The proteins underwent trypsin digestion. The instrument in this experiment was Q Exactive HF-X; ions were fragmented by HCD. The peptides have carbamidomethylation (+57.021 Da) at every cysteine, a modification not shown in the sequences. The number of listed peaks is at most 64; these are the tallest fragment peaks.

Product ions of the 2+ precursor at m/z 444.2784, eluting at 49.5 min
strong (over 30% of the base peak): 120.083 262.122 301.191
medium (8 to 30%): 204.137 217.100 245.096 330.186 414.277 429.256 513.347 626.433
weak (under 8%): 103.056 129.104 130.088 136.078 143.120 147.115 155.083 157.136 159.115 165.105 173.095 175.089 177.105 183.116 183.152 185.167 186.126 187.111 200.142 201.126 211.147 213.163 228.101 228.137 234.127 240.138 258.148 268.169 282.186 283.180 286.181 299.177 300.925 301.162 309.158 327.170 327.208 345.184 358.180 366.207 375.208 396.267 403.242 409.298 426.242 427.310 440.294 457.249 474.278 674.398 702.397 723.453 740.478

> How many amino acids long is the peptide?
The peptide is 8 residues long.

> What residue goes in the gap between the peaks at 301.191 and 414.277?
Observed 113.086, residue mass 113.084, matched to leucine or isoleucine (L/I).

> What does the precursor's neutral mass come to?
886.542 Da. Working: subtract the proton mass 1.00728 from the m/z, then multiply by 2.

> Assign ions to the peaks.
- y1+, 147.115
- y2+, 204.137
- y3+, 301.191
- y4+, 414.277
- y5+, 513.347
- y6+, 626.433
- y7+, 740.478
- b2+, 262.122
- b3+, 375.208
- b4+, 474.278
- y1-H2O+, 129.104
- y1-NH3+, 130.088
- y2-H2O+, 186.126
- y2-NH3+, 187.111
- y3-H2O+, 283.180
- y4-H2O+, 396.267
- y7-NH3+, 723.453
- b2-NH3+, 245.096
- b3-NH3+, 358.180
- b4-NH3+, 457.249
- a2+, 234.127
- int PG, 155.083
- int IP-CO, 183.152
- int IV-CO, 185.167
- int NI-CO, 200.142
- int IP, 211.147
- int IV, 213.163
- int NI, 228.137
- int IPG, 268.169
- int NIV, 327.208
- int NIVI, 440.294
- imm. F, 120.083

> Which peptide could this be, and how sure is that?
- FNIVIPGK (0.99)

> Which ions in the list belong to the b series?
b2, b3 and b4.

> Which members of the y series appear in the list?
y1, y2, y3, y4, y5, y6 and y7.

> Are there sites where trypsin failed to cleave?
Missed cleavages: none.

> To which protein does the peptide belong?
Beta sliding clamp (dnaN, A0A2X0S664, Brochothrix thermosphacta), residues 199 to 206 (not unique: other genes encoding it, 1).